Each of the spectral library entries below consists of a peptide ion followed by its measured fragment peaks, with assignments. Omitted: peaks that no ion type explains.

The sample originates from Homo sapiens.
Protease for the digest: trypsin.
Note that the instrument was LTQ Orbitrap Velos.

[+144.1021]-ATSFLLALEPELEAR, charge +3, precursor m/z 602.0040
102.0543:10 imm E
120.0805:12 imm F
145.1077:19 intact tag
175.1190:22 y_1
185.1292:9 internal LA
227.1024:16 internal EP
246.1557:26 y_2
357.6936:24 y_6++
404.2248:9 b_3
488.2799:22 y_4
533.2855:30 b_4-H2O
551.2961:40 b_4
617.3329:15 y_5
664.3788:100 b_5
714.3795:92 y_6
777.4680:31 b_6
843.4196:16 y_7
848.4873:20 b_7
Chance of being right: 0.99